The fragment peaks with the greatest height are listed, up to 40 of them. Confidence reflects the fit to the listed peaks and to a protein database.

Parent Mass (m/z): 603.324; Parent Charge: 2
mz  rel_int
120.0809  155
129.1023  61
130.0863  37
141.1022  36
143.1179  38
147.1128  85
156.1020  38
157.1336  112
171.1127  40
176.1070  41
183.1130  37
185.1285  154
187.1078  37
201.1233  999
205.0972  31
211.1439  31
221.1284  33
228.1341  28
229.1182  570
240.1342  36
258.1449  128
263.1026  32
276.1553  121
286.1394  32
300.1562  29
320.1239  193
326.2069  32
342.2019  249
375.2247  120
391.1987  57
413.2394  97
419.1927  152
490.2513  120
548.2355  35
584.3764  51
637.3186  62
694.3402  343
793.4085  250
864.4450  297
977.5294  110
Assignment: DIIAVGFDVEK (prob. 99%)
Monoisotopic mass: 1204.6340 Da | Share of listed intensity explained: 90% | Bonds covered: 9 of 10
What each peak is:
m/z 147.1128: y1+ +K
m/z 276.1553: y2+ +E
m/z 375.2247: y3+ +V
m/z 490.2513: y4+ +D
m/z 637.3186: y5+ +F
m/z 694.3402: y6+ +G
m/z 793.4085: y7+ +V
m/z 864.4450: y8+ +A
m/z 977.5294: y9+ +I
m/z 229.1182: b2+ +DI
m/z 342.2019: b3+ +I
m/z 413.2394: b4+ +A
m/z 129.1023: y1-H2O+
m/z 130.0863: y1-NH3+
m/z 258.1449: y2-H2O+
m/z 201.1233: a2+
m/z 143.1179: int. AV-CO
m/z 157.1336: int. IA-CO
m/z 171.1127: int. AV
m/z 185.1285: int. IA
m/z 205.0972: int. GF
m/z 228.1341: int. AVG
m/z 263.1026: int. FD
m/z 320.1239: int. GFD
m/z 419.1927: int. VGFD
m/z 120.0809: immonium F

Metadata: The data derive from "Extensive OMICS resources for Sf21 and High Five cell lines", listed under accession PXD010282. The study's record names Spodoptera frugiperda and Trichoplusia ni. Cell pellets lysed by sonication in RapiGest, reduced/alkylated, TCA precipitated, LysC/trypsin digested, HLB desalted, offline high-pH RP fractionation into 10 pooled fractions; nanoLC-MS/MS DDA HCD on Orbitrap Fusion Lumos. Experimental condition: strain: Sf21; material: cells; extract: tryptic peptides, high pH reversed-phase prefractionated; method: MaxQuant Andromeda peak list, HCD FTMS. Enzymatic digestion was performed using trypsin. The peak lists were processed by MaxQuant, which moves fragments of known charge to their 1+ m/z.